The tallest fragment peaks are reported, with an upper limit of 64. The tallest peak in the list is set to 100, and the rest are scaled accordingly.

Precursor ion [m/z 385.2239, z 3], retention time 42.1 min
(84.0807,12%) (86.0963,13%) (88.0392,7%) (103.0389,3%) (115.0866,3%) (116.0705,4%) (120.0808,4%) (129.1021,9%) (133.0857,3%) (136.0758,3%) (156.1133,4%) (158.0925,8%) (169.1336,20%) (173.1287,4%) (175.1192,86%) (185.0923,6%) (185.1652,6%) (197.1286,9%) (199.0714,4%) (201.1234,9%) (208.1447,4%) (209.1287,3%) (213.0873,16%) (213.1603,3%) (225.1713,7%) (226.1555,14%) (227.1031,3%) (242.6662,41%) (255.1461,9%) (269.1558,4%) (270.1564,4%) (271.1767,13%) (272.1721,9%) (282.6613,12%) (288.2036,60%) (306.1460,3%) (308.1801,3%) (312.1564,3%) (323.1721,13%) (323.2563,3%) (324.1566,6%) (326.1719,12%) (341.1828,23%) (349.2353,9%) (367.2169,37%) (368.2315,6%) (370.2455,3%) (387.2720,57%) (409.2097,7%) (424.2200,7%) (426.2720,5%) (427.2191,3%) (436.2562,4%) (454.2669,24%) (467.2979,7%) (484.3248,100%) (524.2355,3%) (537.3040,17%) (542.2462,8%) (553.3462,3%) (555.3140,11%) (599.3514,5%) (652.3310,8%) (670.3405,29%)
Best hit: KPDLTDPVLR, secure, 99%
Modifications: none
Elemental formula: C51H88N14O16
Monoisotopic mass: 1152.6503 Da
Mass error: -0.3 ppm
Intensity explained: 79%
Bond coverage: 8 of 9
Neutral mass: 1152.650 Da
Stretches of unproven order: K1-P2
Peak labels: 175.1192 (y1), 288.2036 (y2), 387.2720 (y3), 484.3248 (y4), 242.6662 (y4++), 599.3514 (y5), 226.1555 (b2), 341.1828 (b3), 454.2669 (b4), 555.3140 (b5), 670.3405 (b6), 158.0925 (y1-NH3), 271.1767 (y2-NH3), 370.2455 (y3-NH3), 467.2979 (y4-NH3), 208.1447 (b2-H2O), 209.1287 (b2-NH3), 323.1721 (b3-H2O), 324.1566 (b3-NH3), 436.2562 (b4-H2O), 537.3040 (b5-H2O), 269.1558 (b5-H2O++), 652.3310 (b6-H2O), 426.2720 (a4), 169.1336 (internal PV-CO), 185.0923 (internal PD-CO), 185.1652 (internal VL-CO), 197.1286 (internal PV), 213.0873 (internal PD), 213.1603 (internal VL), 312.1564 (internal DPV), 326.1719 (internal PDL), 427.2191 (internal PDLT), 542.2462 (internal PDLTD), 84.0807 (K-NH3 immonium), 86.0963 (L/I immonium), 88.0392 (D immonium)

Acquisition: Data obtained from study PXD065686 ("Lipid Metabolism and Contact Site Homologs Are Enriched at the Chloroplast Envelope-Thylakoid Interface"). This sample is of Lathyrus oleraceus origin. Recorded for this sample: material: chloroplast membrane fraction; extract: sucrose gradient membrane fraction, in-gel tryptic digest. Proteolysis: trypsin. The experiment used Orbitrap Eclipse as its mass spectrometer.